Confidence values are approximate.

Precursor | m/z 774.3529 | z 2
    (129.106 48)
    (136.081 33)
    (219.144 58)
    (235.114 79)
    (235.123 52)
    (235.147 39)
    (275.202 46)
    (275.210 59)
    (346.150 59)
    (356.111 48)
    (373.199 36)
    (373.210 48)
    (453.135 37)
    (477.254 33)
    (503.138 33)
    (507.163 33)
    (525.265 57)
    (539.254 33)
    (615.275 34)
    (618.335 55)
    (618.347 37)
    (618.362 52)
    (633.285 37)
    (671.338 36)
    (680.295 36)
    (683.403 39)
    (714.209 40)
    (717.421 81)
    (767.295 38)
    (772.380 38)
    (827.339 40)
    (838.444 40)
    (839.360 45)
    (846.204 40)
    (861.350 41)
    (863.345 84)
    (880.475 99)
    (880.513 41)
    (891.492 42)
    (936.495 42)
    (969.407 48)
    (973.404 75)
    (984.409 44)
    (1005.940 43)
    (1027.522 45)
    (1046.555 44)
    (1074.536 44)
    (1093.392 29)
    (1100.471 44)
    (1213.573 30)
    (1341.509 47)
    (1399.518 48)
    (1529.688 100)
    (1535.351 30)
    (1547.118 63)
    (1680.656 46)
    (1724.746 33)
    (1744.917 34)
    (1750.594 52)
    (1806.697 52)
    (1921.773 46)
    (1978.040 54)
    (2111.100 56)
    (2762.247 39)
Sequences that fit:
- EDEM(ox)FYVDLDKK, 90%
PTMs: oxidation on M4 | Mass error: +3.3 ppm | Share of listed intensity explained: 13% | Cleavages seen: 4 of 11 | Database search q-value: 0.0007 | Protein: HLA class II histocompatibility antigen, DP alpha 1 chain (HLA-DPA1, P20036) | Protein positions: 59-70 | Measured neutral mass: 1546.691 Da | Residues the ladder does not order: E1-F5, D8-D10
Labelled peaks:
275.210  y2
356.111  b3-H2O
373.210  y3-NH3
503.138  b4-H2O
618.347  y5
717.421  y6
880.475  y7

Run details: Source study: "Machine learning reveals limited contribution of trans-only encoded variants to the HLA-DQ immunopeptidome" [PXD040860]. Origin (species): Homo sapiens. Experimental condition: run type: fraction series; strain: IHW09084; material: HLA-homozygous B lymphoblastoid cells; medium: RPMI with 15% fetal bovine serum and sodium pyruvate; extract: HLA-DQ-bound peptides (SPVL3 antibody affinity eluate); fraction: RP-HPLC fraction 21. Digestion enzyme: none used. MS used: TripleTOF 5600.